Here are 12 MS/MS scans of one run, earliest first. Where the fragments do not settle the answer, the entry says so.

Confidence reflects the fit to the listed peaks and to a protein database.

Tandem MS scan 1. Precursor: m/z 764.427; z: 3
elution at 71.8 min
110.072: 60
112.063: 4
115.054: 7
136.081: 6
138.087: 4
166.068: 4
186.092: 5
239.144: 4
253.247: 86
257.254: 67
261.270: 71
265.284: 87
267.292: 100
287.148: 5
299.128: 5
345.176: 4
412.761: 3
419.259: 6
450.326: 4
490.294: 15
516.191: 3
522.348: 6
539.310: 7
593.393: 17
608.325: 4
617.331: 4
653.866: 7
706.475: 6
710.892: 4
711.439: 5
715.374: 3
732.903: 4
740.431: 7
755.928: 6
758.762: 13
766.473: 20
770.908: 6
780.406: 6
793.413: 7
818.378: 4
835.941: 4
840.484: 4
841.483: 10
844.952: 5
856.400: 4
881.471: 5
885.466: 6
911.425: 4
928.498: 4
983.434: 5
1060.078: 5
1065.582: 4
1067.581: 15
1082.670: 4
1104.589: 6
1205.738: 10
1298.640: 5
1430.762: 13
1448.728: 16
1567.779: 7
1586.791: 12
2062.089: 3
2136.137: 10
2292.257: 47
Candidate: (tmtpro)-NAIHTYTQAGSHLAAK(tmtpro)
Probability correct: 99%
Runners-up: n/a
Modified residues: a TMTpro tag on the N-terminus and a TMTpro tag on K16; Matched intensity: 22%
Marked peaks:
| m/z | ion |
|---|---|
| 522.348 | y2 |
| 593.393 | y3 |
| 706.475 | y4 |
| 844.952 | y13++ |
| 419.259 | b1 |
| 490.294 | b2 |
| 740.431 | b4 |
| 841.483 | b5 |
| 617.331 | b8++ |
| 1448.728 | b11 |
| 793.413 | b12++ |
| 885.466 | b14++ |
| 835.941 | y13-H2O++ |
| 928.498 | y15-NH3++ |
| 608.325 | b8-H2O++ |
| 1567.779 | b12-H2O |
| 758.762 | precursor-NH3+++ |
| 110.072 | imm. H |

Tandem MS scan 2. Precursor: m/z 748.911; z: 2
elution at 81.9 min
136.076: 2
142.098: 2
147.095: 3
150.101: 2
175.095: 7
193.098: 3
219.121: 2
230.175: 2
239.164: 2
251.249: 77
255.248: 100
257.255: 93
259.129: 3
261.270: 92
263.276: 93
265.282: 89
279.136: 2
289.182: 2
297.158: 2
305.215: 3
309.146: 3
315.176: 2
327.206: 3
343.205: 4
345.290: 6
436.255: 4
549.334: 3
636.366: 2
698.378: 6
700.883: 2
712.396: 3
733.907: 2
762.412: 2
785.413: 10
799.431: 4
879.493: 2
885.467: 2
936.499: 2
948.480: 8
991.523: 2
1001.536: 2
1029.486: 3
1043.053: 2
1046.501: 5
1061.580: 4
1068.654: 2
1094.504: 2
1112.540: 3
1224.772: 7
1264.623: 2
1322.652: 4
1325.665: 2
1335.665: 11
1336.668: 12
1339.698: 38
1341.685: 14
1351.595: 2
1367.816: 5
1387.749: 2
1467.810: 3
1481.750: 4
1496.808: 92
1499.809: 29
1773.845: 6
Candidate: (tmtpro)-MLYSSC(cam)K(tmtpro)
Probability correct: 90%
Runners-up: n/a
Modified residues: a TMTpro tag on the N-terminus, carbamidomethylation on C6 and a TMTpro tag on K7; Matched intensity: 16%
Marked peaks:
| m/z | ion |
|---|---|
| 698.378 | y3 |
| 785.413 | y4 |
| 948.480 | y5 |
| 1061.580 | y6 |
| 436.255 | b1 |
| 549.334 | b2 |
| 712.396 | b3 |
| 799.431 | b4 |
| 1046.501 | b6 |
| 1496.808 | precursor |
| 136.076 | imm. Y |
| 305.215 | intact tag |

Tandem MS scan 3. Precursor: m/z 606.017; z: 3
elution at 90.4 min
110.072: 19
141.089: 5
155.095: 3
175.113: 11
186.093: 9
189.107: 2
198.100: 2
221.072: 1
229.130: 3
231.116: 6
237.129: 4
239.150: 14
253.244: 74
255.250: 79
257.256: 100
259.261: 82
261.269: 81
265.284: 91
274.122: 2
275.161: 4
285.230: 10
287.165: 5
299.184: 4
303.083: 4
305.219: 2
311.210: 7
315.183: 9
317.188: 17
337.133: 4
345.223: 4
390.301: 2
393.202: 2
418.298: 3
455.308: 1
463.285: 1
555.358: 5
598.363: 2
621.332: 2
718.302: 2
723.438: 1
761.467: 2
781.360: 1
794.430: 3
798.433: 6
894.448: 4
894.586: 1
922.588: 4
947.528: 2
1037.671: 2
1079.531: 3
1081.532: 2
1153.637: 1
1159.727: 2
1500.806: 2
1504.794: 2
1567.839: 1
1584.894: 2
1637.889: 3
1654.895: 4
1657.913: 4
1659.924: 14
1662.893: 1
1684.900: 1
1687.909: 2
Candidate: (tmtpro)-K(tmtpro)GQLC(cam)FEGLR
Probability correct: 90%
Runners-up: n/a
Modified residues: a TMTpro tag on the N-terminus, a TMTpro tag on K1 and carbamidomethylation on C5; Matched intensity: 3%
Marked peaks:
| m/z | ion |
|---|---|
| 345.223 | y3 |
| 621.332 | y5 |
| 781.360 | y6 |
| 894.448 | y7 |
| 1079.531 | y9 |
| 922.588 | b3 |
| 598.363 | b5++ |
| 894.586 | a3 |

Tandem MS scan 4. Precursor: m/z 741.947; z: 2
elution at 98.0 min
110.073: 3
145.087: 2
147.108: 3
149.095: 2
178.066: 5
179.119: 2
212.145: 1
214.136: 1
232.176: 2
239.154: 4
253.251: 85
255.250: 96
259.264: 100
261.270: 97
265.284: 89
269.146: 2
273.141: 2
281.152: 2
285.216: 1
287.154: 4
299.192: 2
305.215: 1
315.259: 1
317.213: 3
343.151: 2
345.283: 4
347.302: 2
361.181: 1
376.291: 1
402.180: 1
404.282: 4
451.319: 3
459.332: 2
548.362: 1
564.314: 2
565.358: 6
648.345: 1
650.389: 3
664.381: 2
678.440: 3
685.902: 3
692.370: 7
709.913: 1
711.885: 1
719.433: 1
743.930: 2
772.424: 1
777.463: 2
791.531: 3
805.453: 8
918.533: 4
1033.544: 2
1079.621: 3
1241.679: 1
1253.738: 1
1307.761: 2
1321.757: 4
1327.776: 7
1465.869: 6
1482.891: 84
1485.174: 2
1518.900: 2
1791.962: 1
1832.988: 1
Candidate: (tmtpro)-VC(cam)QLINK(tmtpro)
Probability correct: 90%
Runners-up: n/a
Modified residues: a TMTpro tag on the N-terminus, carbamidomethylation on C2 and a TMTpro tag on K7; Matched intensity: 19%
Marked peaks:
| m/z | ion |
|---|---|
| 451.319 | y1 |
| 565.358 | y2 |
| 678.440 | y3 |
| 791.531 | y4 |
| 1079.621 | y6 |
| 404.282 | b1 |
| 564.314 | b2 |
| 692.370 | b3 |
| 805.453 | b4 |
| 918.533 | b5 |
| 376.291 | a1 |
| 664.381 | a3 |
| 777.463 | a4 |
| 1482.891 | precursor |
| 305.215 | intact tag |

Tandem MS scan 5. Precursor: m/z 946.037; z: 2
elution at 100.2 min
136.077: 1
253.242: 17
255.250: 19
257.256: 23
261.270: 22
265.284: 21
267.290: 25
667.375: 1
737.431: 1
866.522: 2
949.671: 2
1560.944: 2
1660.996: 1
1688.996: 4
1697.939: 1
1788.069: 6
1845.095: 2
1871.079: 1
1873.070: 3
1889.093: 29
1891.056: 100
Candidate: (tmtpro)-AYQC(cam)VVSLQSK(tmtpro)
Probability correct: 60%
Runners-up: n/a
Marked peaks:
| m/z | ion |
|---|---|
| 866.522 | y5 |
| 667.375 | b3 |
| 1891.056 | precursor |
| 136.077 | imm. Y |

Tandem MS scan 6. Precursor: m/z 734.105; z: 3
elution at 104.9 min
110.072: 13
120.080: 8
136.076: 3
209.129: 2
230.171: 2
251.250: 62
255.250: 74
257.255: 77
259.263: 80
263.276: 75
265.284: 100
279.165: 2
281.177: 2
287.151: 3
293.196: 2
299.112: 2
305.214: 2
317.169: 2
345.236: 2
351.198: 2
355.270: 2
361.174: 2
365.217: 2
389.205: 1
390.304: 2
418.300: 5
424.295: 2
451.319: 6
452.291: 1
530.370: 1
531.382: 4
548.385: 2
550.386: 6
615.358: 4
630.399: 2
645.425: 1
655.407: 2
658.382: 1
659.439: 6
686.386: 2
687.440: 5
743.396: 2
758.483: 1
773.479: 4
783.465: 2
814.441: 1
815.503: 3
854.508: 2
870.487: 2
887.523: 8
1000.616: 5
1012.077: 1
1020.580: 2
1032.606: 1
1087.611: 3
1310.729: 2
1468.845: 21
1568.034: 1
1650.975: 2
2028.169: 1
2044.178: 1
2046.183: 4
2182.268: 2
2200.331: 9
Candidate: (tmtpro)-ILQNNLLGSQGAHVK(tmtpro)
Probability correct: 90%
Runners-up: n/a
Modified residues: a TMTpro tag on the N-terminus and a TMTpro tag on K15; Matched intensity: 11%
Marked peaks:
| m/z | ion |
|---|---|
| 451.319 | y1 |
| 550.386 | y2 |
| 687.440 | y3 |
| 758.483 | y4 |
| 815.503 | y5 |
| 1087.611 | y8 |
| 418.300 | b1 |
| 531.382 | b2 |
| 659.439 | b3 |
| 773.479 | b4 |
| 887.523 | b5 |
| 1000.616 | b6 |
| 870.487 | b5-NH3 |
| 390.304 | a1 |
| 110.072 | imm. H |
| 305.214 | intact tag |
Looks chimeric with: (tmtpro)-FYAGAGFK(tmtpro) (2+, m/z 734.93): y3 655.407, b3 686.386, y5 783.465, b5 814.441, y6 854.508

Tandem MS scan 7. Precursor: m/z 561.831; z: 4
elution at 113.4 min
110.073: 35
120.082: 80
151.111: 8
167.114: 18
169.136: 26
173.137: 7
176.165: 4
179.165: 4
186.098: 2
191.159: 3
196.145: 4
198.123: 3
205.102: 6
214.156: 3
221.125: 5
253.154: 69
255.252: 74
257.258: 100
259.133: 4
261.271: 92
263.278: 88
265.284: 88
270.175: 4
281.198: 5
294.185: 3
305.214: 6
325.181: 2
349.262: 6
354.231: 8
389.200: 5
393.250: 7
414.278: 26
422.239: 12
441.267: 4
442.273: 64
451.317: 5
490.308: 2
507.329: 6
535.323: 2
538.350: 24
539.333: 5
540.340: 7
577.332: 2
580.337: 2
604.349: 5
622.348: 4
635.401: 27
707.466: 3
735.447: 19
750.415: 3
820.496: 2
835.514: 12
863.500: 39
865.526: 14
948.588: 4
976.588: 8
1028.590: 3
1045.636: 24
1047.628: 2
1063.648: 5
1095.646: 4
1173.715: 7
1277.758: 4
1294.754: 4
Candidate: (tmtpro)-HPPVQLSQFISAPSK(tmtpro)
Probability correct: 99%
Runners-up: n/a
Modified residues: a TMTpro tag on the N-terminus and a TMTpro tag on K15; Matched intensity: 33%
Marked peaks:
| m/z | ion |
|---|---|
| 451.317 | y1 |
| 538.350 | y2 |
| 635.401 | y3 |
| 442.273 | b1 |
| 539.333 | b2 |
| 735.447 | b4 |
| 863.500 | b5 |
| 976.588 | b6 |
| 414.278 | a1 |
| 835.514 | a5 |
| 948.588 | a6 |
| 422.239 | int(PPVQ) |
| 535.323 | int(PPVQL) |
| 110.073 | imm. H |
| 120.082 | imm. F |
| 305.214 | intact tag |

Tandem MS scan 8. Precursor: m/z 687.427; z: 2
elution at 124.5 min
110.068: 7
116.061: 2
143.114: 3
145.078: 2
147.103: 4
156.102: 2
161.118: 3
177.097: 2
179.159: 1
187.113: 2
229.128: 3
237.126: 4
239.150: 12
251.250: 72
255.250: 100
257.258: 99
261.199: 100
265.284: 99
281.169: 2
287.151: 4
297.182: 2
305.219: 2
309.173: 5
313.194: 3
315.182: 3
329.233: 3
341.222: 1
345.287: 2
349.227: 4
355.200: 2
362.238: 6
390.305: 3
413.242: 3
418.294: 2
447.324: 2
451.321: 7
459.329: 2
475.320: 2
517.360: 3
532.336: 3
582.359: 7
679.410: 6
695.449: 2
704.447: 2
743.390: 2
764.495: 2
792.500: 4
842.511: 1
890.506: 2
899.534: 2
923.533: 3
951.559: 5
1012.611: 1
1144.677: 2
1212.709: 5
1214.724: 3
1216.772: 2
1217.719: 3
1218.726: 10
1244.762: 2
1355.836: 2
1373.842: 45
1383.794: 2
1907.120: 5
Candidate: (tmtpro)-GIGFLMK(tmtpro)
Probability correct: 90%
Runners-up: n/a
Modified residues: a TMTpro tag on the N-terminus and a TMTpro tag on K7; Matched intensity: 13%
Marked peaks:
| m/z | ion |
|---|---|
| 451.321 | y1 |
| 582.359 | y2 |
| 695.449 | y3 |
| 842.511 | y4 |
| 899.534 | y5 |
| 1012.611 | y6 |
| 362.238 | b1 |
| 475.320 | b2 |
| 532.336 | b3 |
| 679.410 | b4 |
| 792.500 | b5 |
| 923.533 | b6 |
| 413.242 | y4-NH3++ |
| 447.324 | a2 |
| 764.495 | a5 |
| 1373.842 | precursor |

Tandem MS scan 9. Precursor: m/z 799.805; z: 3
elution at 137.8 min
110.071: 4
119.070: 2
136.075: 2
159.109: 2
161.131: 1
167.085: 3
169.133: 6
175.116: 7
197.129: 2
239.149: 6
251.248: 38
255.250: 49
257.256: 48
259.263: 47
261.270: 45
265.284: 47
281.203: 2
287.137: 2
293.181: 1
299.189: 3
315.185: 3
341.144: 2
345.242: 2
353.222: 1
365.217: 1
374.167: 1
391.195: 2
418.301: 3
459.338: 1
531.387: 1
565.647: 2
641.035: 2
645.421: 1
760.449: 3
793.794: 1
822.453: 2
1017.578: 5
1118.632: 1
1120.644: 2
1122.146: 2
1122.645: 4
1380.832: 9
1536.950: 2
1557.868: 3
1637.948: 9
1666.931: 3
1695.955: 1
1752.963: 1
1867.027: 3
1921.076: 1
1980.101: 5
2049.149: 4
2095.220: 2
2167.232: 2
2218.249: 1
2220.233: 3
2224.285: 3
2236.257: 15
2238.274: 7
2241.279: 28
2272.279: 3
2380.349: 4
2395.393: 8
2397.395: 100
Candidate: (tmtpro)-LLNDTSK(tmtpro)PVGFLLSER
Probability correct: 90%
Runners-up: n/a
Modified residues: a TMTpro tag on the N-terminus and a TMTpro tag on K7; Matched intensity: 27%
Marked peaks:
| m/z | ion |
|---|---|
| 175.116 | y1 |
| 391.195 | y3 |
| 1017.578 | y9 |
| 1637.948 | y12 |
| 1752.963 | y13 |
| 1867.027 | y14 |
| 1980.101 | y15 |
| 418.301 | b1 |
| 531.387 | b2 |
| 645.421 | b3 |
| 760.449 | b4 |
| 1380.832 | b7 |
| 287.137 | y2-NH3 |
| 374.167 | y3-NH3 |
| 793.794 | precursor-H2O+++ |
| 2397.395 | precursor |

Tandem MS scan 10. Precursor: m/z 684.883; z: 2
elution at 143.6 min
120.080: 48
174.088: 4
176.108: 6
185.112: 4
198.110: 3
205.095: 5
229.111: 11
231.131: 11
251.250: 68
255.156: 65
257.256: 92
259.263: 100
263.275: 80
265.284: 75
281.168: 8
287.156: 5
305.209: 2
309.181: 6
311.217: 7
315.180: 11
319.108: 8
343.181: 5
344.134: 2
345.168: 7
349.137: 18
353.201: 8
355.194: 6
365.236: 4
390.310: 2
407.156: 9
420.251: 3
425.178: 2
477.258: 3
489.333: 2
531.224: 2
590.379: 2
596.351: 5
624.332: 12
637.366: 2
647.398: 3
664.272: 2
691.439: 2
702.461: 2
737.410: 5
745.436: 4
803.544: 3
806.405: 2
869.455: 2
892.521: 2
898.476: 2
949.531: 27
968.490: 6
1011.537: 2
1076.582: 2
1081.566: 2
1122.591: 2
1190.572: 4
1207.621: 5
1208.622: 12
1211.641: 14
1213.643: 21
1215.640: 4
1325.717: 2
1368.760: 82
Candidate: (tmtpro)-DGFLC(cam)ALLR
Probability correct: 90%
Runners-up: n/a
Modified residues: a TMTpro tag on the N-terminus and carbamidomethylation on C5; Matched intensity: 21%
Marked peaks:
| m/z | ion |
|---|---|
| 745.436 | y6 |
| 892.521 | y7 |
| 949.531 | y8 |
| 477.258 | b2 |
| 624.332 | b3 |
| 737.410 | b4 |
| 968.490 | b6 |
| 1081.566 | b7 |
| 1368.760 | precursor |
| 120.080 | imm. F |

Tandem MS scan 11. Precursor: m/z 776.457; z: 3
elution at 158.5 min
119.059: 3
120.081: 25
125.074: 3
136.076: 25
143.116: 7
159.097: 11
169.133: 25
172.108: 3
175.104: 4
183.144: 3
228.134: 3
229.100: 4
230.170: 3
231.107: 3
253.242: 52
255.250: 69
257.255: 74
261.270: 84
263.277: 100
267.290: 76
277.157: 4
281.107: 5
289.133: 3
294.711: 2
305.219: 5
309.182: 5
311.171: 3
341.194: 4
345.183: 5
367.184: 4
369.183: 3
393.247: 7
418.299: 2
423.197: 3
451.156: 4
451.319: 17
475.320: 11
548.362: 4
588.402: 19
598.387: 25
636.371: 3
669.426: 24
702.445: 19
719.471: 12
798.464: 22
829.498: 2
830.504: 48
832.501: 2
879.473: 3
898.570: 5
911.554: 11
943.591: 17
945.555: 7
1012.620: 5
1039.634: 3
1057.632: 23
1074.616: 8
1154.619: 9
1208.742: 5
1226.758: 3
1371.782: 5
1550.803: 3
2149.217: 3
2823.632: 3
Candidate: (tmtpro)-LGINQINPVYIEAFK(tmtpro)
Probability correct: 99%
Runners-up: n/a
Modified residues: a TMTpro tag on the N-terminus and a TMTpro tag on K15; Matched intensity: 31%
Marked peaks:
| m/z | ion |
|---|---|
| 451.319 | y1 |
| 598.387 | y2 |
| 669.426 | y3 |
| 798.464 | y4 |
| 911.554 | y5 |
| 1074.616 | y6 |
| 418.299 | b1 |
| 475.320 | b2 |
| 588.402 | b3 |
| 702.445 | b4 |
| 830.504 | b5 |
| 943.591 | b6 |
| 1057.632 | b7 |
| 311.171 | int(NPV) |
| 120.081 | imm. F |
| 136.076 | imm. Y |

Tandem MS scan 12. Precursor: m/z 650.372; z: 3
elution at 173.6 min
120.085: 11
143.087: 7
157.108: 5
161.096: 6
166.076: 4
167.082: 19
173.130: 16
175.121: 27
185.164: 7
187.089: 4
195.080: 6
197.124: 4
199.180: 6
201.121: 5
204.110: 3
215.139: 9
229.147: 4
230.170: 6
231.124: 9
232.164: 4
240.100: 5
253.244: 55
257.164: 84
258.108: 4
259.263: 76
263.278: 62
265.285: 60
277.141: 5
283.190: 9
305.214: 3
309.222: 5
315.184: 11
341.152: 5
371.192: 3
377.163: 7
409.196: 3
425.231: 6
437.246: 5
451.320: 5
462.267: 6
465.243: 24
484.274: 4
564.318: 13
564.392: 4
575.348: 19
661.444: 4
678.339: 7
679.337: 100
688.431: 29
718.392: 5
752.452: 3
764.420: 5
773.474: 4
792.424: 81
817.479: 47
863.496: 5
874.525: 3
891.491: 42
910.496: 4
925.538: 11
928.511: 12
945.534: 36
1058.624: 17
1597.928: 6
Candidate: (tmtpro)-C(cam)VDLVIQELISTVR
Probability correct: 99%
Runners-up: n/a
Modified residues: a TMTpro tag on the N-terminus and carbamidomethylation on C1; Matched intensity: 55%
Marked peaks:
| m/z | ion |
|---|---|
| 175.121 | y1 |
| 462.267 | y4 |
| 575.348 | y5 |
| 688.431 | y6 |
| 817.479 | y7 |
| 945.534 | y8 |
| 1058.624 | y9 |
| 465.243 | b1 |
| 564.318 | b2 |
| 679.337 | b3 |
| 792.424 | b4 |
| 891.491 | b5 |
| 157.108 | y1-H2O |
| 257.164 | y2-NH3 |
| 928.511 | y8-NH3 |
| 437.246 | a1 |
| 863.496 | a5 |
| 173.130 | int(IS-CO) |
| 201.121 | int(IS) |
| 258.108 | int(QE) |
| 371.192 | int(IQE) |
| 484.274 | int(IQEL) |
| 305.214 | intact tag |

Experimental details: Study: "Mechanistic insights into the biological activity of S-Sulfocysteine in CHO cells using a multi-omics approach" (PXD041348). Taxon: Cricetulus griseus. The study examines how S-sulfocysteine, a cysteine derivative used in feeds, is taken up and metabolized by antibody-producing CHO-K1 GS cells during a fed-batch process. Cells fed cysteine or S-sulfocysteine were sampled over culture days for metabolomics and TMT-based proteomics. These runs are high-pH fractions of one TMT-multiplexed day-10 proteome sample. Sample details: run type: fraction series; strain: CHO-K1 GS; material: cells; extract: tryptic peptides, high pH reversed-phase fraction; fraction: fraction 4. Enzymatic digestion was performed using trypsin. Spectra were acquired on timsTOF Pro.